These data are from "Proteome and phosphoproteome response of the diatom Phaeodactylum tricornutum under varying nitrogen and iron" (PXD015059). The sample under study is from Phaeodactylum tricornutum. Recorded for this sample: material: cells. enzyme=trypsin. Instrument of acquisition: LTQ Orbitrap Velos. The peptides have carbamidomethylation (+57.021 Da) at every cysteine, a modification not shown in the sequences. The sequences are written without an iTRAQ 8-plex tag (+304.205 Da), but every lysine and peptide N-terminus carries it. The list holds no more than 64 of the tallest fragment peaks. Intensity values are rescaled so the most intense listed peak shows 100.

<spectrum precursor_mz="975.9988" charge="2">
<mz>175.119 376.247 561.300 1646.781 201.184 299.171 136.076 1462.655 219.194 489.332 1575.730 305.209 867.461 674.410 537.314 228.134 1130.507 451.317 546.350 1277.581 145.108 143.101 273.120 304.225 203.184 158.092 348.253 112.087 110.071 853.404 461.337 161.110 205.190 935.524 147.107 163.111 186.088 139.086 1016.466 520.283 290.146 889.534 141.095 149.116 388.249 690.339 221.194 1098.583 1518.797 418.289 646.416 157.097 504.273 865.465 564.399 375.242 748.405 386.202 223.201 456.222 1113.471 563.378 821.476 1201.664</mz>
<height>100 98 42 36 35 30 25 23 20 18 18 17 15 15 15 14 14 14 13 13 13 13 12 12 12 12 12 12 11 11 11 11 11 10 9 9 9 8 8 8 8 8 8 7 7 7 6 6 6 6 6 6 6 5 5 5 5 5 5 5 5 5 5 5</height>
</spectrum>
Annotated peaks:
175.119 → y(1)
290.146 → y(2)
504.273 → y(4)
561.300 → y(5)
690.339 → y(6)
853.404 → y(7)
1016.466 → y(8)
1130.507 → y(9)
1277.581 → y(10)
1462.655 → y(12)
1575.730 → y(13)
376.247 → b(1)
489.332 → b(2)
546.350 → b(3)
674.410 → b(4)
821.476 → b(5)
935.524 → b(6)
1098.583 → b(7)
158.092 → y(1)-NH3
273.120 → y(2)-NH3
386.202 → y(3)-NH3
1113.471 → y(9)-NH3
348.253 → a(1)
461.337 → a(2)
646.416 → a(4)
186.088 → internal GQ
299.171 → internal LGQ
112.087 → immonium R-NH3
136.076 → immonium Y
305.209 → whole tag
Top hit: ALGQFNYYEGTIDR
P(correct): 99%
PTMs: only the fixed ones | Elemental formula: C81[13C]7H131N22[15N]O27 | Calculated monoisotopic mass: 1949.9790 Da | Precursor error: +2.1 ppm | Matched intensity: 61% | Cleavages seen: 12 of 13 | Measured neutral mass: 1949.983 Da | Residues whose order the peaks leave open: T11-I12